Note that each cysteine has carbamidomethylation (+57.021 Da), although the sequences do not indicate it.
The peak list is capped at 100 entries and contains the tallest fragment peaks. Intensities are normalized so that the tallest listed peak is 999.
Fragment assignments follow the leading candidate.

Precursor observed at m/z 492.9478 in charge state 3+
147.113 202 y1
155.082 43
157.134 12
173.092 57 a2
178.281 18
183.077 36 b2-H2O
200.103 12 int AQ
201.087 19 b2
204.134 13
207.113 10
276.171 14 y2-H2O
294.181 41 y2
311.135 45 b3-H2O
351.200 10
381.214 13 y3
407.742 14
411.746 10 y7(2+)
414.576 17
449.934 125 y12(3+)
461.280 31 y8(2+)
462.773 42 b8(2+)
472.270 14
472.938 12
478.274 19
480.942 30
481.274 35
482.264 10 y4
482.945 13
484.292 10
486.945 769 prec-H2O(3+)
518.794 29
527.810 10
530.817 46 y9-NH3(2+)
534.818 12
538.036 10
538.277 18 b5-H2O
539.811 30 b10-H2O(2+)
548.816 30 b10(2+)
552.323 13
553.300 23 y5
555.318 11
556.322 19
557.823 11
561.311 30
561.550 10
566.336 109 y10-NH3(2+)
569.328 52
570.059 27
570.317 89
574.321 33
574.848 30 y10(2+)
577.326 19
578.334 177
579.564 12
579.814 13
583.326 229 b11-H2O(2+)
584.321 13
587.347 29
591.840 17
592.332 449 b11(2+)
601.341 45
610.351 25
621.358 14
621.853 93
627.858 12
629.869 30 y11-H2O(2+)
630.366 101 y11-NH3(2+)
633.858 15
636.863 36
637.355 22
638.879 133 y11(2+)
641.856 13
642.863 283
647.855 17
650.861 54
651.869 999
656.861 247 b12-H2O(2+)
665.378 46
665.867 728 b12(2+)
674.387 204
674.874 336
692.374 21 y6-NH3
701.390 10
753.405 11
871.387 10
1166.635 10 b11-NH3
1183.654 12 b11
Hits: {"EAQARVLRATSFK": "almost certain, 99%"}
Mods: none; Chemical formula: C64H109N21O19; Calculated monoisotopic mass: 1475.8209 Da; Share of listed intensity explained: 54%; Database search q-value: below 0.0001; Protein match: Protein Shroom2 (SHROOM2, Q13796); Protein positions: 686-698; Species: Homo sapiens; Residues the ladder does not order: A4-R5, L7-R8

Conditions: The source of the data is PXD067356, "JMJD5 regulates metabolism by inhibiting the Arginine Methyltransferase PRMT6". Species listed for the study: Homo sapiens and Mus musculus. Conditions of this sample: genotype: JMJD5 catalytically dead mutant. Enzyme used for proteolysis: trypsin. Instrument = Orbitrap Fusion Lumos; fragmentation = HCD.